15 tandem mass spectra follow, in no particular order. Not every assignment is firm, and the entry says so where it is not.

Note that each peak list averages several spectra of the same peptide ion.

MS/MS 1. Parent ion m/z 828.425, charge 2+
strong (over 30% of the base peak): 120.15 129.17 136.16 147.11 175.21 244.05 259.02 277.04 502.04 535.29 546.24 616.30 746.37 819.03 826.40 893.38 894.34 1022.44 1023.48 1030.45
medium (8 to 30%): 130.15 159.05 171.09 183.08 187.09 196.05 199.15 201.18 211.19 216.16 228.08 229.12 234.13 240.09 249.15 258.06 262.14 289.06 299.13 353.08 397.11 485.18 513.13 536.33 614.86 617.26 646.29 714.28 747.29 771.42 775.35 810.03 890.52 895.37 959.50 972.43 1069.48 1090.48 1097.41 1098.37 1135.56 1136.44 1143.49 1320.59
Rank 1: EVFHLAQTYGLYSK, firm
Peak annotations: imm. F (120.15); imm. Y (136.16); precursor-H2O++ (819.03); y9+ (1030.45); y1-H2O+ (129.17); y1+ (147.11); b4+ (513.13); a2+ (201.18); y2+ (234.13); a4+ (485.18); y3+ (397.11); y10+ (1143.49); y2-H2O+ (216.16); b2+ (229.12); y12++ (714.28); b2-H2O+ (211.19); y8+ (959.50)

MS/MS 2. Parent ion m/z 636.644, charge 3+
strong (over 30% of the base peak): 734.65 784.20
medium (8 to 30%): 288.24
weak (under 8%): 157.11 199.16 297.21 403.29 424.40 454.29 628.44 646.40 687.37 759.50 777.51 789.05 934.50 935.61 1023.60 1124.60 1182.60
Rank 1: ALFSVHAGGGPHMGADDLR, good
Peak annotations: y2+ (288.24); y6+ (646.40); y7+ (777.51); y16++ (789.05); y12+ (1182.60); y3+ (403.29); y6-H2O+ (628.44); y7-H2O+ (759.50)

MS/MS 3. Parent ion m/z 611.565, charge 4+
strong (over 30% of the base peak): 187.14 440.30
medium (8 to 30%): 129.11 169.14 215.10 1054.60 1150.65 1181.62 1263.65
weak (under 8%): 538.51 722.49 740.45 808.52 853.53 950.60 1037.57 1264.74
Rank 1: DVPLSIEMHDINLQLLGDHQR, tentative
Peak annotations: a2+ (187.14); y3+ (440.30); b2+ (215.10)

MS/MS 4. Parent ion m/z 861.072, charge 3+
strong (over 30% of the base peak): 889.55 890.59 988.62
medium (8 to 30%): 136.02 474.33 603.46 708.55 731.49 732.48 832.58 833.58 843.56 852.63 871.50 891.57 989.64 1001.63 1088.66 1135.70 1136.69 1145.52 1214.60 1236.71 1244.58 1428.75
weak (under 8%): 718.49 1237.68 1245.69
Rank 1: ALVYN(+0.98)GDHDLDMTFVGTQEWIR, good
Peak annotations: y7+ (889.55); y7+ M+1 (890.59); y8+ (988.62); y6+ (832.58); a8+ (843.56); y8+ M+1 (989.64); imm. Y (136.02); y3+ (474.33); y9+ (1135.70); y4+ (603.46); y6+ M+1 (833.58); y5+ (731.49); b13-H2O+ (1428.75); y9+ M+1 (1136.69); b8+ (871.50); b11+ (1214.60); y10+ (1236.71); y17-H2O++ (1001.63); y5+ M+1 (732.48); y10+ M+1 (1237.68)

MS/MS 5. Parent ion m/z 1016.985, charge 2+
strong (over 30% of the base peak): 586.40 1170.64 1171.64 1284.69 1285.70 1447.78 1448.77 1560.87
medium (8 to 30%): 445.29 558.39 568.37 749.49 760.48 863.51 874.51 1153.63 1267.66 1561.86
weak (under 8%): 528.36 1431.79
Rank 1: ATYHLYNPAQNGWDLNR, good
Peak annotations: y10+ (1170.64); y12+ (1447.78); y10+ M+1 (1171.64); y12+ M+1 (1448.77); y11+ (1284.69); b5+ (586.40); y11+ M+1 (1285.70); y13+ (1560.87); a4+ (445.29); y13+ M+1 (1561.86); a5+ (558.39); b7+ (863.51); b6+ (749.49); y7+ (874.51); y6+ (760.48); y10-NH3+ (1153.63); y11-NH3+ (1267.66); b5-H2O+ (568.37); y9-H2O++ (528.36)

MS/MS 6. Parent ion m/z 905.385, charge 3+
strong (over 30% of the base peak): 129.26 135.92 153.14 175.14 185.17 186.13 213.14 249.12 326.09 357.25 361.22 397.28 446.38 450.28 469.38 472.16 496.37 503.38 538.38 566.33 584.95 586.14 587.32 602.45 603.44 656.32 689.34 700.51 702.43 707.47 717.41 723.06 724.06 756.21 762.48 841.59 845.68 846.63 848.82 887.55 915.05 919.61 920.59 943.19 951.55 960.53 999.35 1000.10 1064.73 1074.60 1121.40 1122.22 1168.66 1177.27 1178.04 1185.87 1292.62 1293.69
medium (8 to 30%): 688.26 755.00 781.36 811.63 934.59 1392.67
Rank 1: DPMQDELGN(+0.98)QGHVSMNNEDVGGQNK, fair; or DPMQDELGNQ(+0.98)GHVSMNNEDVGGQNK, speculative; or DPMQDELGNQGHVSMN(+0.98)NEDVGGQNK, speculative
Localization is not certain.
Peak annotations (top candidate): y12+ (1292.62); y5+ (503.38); a2+ (185.17); y6+ (602.45); b2+ (213.14); y21++ (1122.22); y7+ (717.41); y19++ (1000.10); y12+ M+1 (1293.69); y4+ (446.38); y17++ (915.05); b5+ (587.32); y20++ (1064.73); y9+ (960.53); y10+ (1074.60); a6+ or y13-NH3++ (688.26); y18-H2O++ (934.59)

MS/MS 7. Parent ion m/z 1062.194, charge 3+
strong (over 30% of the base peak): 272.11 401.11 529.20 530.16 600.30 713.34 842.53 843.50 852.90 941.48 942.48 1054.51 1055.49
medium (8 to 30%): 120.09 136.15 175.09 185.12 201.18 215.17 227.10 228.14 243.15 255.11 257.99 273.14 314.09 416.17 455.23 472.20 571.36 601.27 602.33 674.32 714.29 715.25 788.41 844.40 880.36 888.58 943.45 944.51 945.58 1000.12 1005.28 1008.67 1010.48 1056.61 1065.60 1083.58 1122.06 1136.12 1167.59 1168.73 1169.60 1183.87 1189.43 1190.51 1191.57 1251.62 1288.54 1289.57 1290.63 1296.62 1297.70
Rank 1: ALTDC(+57.02)LNSGQ(+0.98)EVSAQEALELLVELAGAEPR, tentative; or ALTDC(+57.02)LNSGQEVSAQ(+0.98)EALELLVELAGAEPR, speculative; or ALTDC(+57.02)LN(+0.98)SGQEVSAQEALELLVELAGAEPR, speculative
Localization is not certain.
Peak annotations (top candidate): y2+ (272.11); y5+ (529.20); y9+ (941.48); y8+ (842.53); b16++ (852.90); y6+ (600.30); y7+ (713.34); y9+ M+1 (942.48); y10+ (1054.51); y8+ M+1 (843.50); b4+ or y3+ (401.11); y6+ M+1 (601.27); b2+ (185.12); b17++ (888.58); y12+ (1296.62); y11+ (1167.59); y4+ (472.20); y2-NH3+ (255.11); b6+ (674.32); y1+ (175.09); y7+ M+1 (714.29); b15++ or b7+ (788.41); y3++ or b4++ (201.18)

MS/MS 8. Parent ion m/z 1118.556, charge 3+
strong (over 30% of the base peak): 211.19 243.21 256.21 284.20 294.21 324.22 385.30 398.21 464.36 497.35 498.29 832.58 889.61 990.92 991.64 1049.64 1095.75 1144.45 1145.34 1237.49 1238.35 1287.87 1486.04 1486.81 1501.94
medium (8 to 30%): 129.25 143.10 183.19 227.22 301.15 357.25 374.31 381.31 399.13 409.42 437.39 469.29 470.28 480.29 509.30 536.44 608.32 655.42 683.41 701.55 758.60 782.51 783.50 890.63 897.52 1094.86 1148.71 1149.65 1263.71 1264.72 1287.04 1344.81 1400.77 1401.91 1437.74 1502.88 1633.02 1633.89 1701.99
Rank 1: AALEPGENVWVDIDVLMTHDVC(+57.02)GPGTIGIFK, firm
Peak annotations: b3+ (256.21); y22++ (1237.49); y27+++ (990.92); y21++ (1144.45); y4+ (464.36); y9+ (889.61); y2+ (294.21); y14+ (1501.94); y10+ (1049.64); b4+ (385.30); y8+ (832.58); y20++ or b20-H2O++ (1094.86); y11+ (1148.71); b8+ (782.51); y30-H2O++ or y15+ (1633.02); b12-NH3+ (1264.72); y14+ M+1 (1502.88); b2+ (143.10); y12+ (1263.71); y9+ M+1 (890.63); y23++ (1287.04); a4+ (357.25); y13+ (1400.77)

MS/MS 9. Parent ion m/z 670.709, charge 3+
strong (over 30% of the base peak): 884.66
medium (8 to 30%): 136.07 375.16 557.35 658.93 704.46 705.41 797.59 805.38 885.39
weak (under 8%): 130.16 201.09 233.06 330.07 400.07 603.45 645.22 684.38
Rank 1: ELSSGVRPLHETFVALVR, good
Peak annotations: y16++ (884.66); y6+ (704.46); y7+ (805.38); y14++ (797.59); y5+ (557.35); y6+ M+1 (705.41); b11++ (603.45); b3+ (330.07); b4-NH3+ (400.07)

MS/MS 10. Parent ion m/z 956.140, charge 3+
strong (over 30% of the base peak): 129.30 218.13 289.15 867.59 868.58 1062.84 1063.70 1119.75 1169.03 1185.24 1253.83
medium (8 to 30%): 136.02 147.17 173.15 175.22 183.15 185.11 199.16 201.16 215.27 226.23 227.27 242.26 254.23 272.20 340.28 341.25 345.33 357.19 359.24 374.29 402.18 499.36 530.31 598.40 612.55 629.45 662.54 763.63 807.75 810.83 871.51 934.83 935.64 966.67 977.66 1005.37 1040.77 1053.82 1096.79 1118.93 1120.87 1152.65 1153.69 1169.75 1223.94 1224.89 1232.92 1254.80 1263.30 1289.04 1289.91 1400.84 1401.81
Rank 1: C(+57.02)GALQVLDLEDN(+0.98)HFTGEVPSALGGLPR, firm
Peak annotations: b3+ (289.15); y9+ (867.59); y20++ (1062.84); y21++ (1119.75); y9+ M+1 (868.58); y13+ (1253.83); y22++ (1169.03); b2+ (218.13); y5+ (499.36); y12+ (1152.65); y2+ (272.20); y12+ M+1 (1153.69); y24++ (1289.91); y14+ (1400.84); y13+ M+1 (1254.80); y10+ (966.67); b4+ (402.18); a4+ (374.29); y1+ (175.22); b5+ (530.31); y6+ (612.55); y2-H2O+ (254.23); b14++ (807.75); b6+ (629.45)

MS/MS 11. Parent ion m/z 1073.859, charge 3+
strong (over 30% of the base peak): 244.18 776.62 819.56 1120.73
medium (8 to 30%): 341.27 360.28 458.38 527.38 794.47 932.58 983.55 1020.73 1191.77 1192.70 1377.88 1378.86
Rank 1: DHVTNGSTVAAMNSASVAEWATSLSLLFDPK, tentative
Peak annotations: y2+ (244.18); y7+ (819.56); y10+ (1120.73); y11+ (1191.77); y11+ M+1 (1192.70); y8+ (932.58); b11++ (527.38); y12+ (1377.88); b8-H2O+ (794.47); y3-H2O+ (341.27)

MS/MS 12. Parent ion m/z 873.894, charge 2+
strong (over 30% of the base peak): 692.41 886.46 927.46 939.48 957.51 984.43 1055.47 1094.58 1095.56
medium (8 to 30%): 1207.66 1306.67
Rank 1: AVEAALHAGGEGSSS(+79.97)PAR, fair; or AVEAALHAGGEGSS(+79.97)SPAR, speculative; or AVEAALHAGGEGS(+79.97)SSPAR, speculative
Localization is not certain.
Peak annotations (top candidate): y11-H3PO4+ (957.51); y12-H3PO4+ (1094.58); y10-H3PO4+ (886.46); b7+ (692.41); y11+ (1055.47); y10+ (984.43); y12-H3PO4+ M+1 (1095.56); y9+ (927.46); y13-H3PO4+ (1207.66); b15-H3PO4+ (1306.67)

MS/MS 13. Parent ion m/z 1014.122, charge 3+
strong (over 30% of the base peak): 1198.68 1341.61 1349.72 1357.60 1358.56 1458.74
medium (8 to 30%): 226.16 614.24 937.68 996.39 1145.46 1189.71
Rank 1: EVLSSQQDLESHVETPDSNSDEN(+0.98)PSAPK, speculative; or EVLSSQQ(+0.98)DLESHVETPDSNSDENPSAPK, speculative; or EVLSSQ(+0.98)QDLESHVETPDSNSDENPSAPK, speculative
Localization is not certain.
Peak annotations (top candidate): y25++ (1349.72); y22++ or b11-H2O+ (1198.68); y6+ (614.24); y2-H2O+ (226.16)

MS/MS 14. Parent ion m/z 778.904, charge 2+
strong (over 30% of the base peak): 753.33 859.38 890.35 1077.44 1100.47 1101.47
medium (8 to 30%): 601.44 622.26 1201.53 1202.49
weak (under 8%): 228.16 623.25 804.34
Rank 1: AGGGLTPLHMAVGYGR, good
Peak annotations: y10+ (1100.47); y10+ M+1 (1101.47); y8+ (890.35); y7+ (753.33); y6+ (622.26); y11+ (1201.53); y11++ (601.44); y11+ M+1 (1202.49); y6+ M+1 (623.25); b9+ (804.34)

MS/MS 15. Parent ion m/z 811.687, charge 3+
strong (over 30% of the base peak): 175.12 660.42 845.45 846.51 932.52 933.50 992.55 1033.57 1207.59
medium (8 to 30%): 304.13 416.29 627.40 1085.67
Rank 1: EM(+15.99)LRDDSFSESSTSNADELQR, good
Peak annotations: y7+ (845.45); y8+ (932.52); y5+ (660.42); y9+ (1033.57); y1+ (175.12); y8+ M+1 (933.50); y7+ M+1 (846.51); y11+ (1207.59); y3+ (416.29)

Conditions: The sample was obtained from Zea mays. Fragmentation | HCD. Fragments were measured at unit resolution, so match them within 0.5 m/z.